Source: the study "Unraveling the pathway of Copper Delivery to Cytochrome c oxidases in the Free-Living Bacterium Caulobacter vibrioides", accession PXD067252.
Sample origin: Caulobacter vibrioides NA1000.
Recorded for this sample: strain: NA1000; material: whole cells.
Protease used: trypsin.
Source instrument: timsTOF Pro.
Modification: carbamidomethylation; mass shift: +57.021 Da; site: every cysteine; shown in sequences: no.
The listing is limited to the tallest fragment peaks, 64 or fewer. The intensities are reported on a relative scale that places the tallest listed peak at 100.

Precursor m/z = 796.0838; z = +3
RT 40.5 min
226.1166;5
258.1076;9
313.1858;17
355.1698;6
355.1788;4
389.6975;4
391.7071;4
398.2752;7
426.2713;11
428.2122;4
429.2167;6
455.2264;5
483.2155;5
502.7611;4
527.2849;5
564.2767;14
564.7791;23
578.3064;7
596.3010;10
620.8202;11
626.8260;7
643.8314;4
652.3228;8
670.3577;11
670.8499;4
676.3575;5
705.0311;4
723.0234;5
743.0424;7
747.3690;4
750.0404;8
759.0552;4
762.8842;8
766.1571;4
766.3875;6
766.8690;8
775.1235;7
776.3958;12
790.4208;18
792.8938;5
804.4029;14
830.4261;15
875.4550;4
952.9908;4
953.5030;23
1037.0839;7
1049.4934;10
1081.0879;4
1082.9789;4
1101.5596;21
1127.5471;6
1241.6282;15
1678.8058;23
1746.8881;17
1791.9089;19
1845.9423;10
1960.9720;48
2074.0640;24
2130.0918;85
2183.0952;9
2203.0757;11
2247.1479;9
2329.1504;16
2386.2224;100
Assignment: IAGALDVSSCRPGLDSLTGLVER (prob. 0.90)
Monoisotopic mass: 2385.2322 Da
Bonds covered: 6 of 22
From protein: AcoR-family transcriptional regulator (CCNA_03694, A0A0H3CC89)
Taxon: Caulobacter vibrioides
Neutral mass: 2385.230 Da
Order taken from the database: I1-A2, G3-A4, S9-R23
Peak assignments: 830.4261 = y15++; 1746.8881 = y16+; 1845.9423 = y17+; 1960.9720 = y18+; 2074.0640 = y19+; 1101.5596 = y21++; 313.1858 = b4+; 426.2713 = b5+; 398.2752 = a5+; 2386.2224 = precursor+